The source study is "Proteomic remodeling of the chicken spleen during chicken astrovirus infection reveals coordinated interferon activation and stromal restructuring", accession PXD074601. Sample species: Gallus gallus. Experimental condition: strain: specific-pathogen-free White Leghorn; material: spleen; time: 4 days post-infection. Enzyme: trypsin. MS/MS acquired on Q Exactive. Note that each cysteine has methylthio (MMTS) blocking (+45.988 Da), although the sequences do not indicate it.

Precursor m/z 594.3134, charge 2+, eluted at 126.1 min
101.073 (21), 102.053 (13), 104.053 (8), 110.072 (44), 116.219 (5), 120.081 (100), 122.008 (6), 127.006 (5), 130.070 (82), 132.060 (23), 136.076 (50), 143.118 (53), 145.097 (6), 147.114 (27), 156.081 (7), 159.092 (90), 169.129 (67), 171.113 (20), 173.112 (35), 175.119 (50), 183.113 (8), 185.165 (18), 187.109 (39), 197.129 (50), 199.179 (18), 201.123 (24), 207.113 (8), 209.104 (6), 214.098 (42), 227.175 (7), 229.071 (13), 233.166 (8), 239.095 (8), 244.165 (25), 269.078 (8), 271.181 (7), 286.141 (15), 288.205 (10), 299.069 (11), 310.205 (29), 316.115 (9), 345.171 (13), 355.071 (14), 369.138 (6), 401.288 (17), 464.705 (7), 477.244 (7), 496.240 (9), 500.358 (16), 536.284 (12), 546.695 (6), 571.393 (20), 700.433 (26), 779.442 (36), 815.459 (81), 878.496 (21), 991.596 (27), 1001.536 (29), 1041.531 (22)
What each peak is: 175.119: y1 +R, 288.205: y2 +L, 401.288: y3 +L, 500.358: y4 +V, 571.393: y5 +A, 700.433: y6 +E, 815.459: y7 +D, 1001.536: y8 +W, 271.181: y2-NH3, 345.171: a2, 316.115: internal DEA, 159.092: immonium W
Best match: WWDEAVLLR (prob. 0.99)
Mods: none | Theoretical neutral mass: 1186.6135 Da | Precursor error: -1.0 ppm | Cleavages seen: 8 of 8 | Source protein: Amidase domain-containing protein (FAAHL, A0A8V1A316) | Position in protein: 579-587 | Protein's organism: Gallus gallus | Measured neutral mass: 1186.612 Da